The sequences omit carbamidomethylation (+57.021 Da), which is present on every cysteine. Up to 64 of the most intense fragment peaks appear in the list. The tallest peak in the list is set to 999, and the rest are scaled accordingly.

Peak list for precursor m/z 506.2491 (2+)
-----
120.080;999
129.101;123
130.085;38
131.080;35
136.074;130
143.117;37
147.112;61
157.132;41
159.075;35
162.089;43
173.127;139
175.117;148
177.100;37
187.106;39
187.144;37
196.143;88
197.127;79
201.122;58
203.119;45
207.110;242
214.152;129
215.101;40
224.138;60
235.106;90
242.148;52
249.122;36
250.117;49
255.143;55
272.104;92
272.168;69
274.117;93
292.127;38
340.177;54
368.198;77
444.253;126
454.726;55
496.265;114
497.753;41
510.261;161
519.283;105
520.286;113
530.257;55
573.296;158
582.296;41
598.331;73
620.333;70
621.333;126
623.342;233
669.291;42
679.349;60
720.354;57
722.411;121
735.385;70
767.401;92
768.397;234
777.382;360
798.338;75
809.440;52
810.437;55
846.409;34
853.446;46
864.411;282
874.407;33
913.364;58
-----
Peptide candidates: {"FSGFETAPR": "99%"}
PTMs: none
Elemental formula: C46H66N12O14
Precursor error: +1.5 ppm
Intensity explained: 43%
Bonds covered: 8 of 8
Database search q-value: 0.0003
Observed mass: 1010.484 Da
Peak assignments: 175.117 (y1) | 272.168 (y2) | 444.253 (y4) | 573.296 (y5) | 720.354 (y6) | 777.382 (y7) | 864.411 (y8) | 235.106 (b2) | 292.127 (b3) | 669.291 (b6) | 255.143 (y2-NH3) | 846.409 (y8-H2O) | 274.117 (b3-H2O) | 207.110 (a2) | 120.080 (F immonium)

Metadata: The peptides result from digestion with trypsin. Acquisition: HCD on Orbitrap Exploris 480.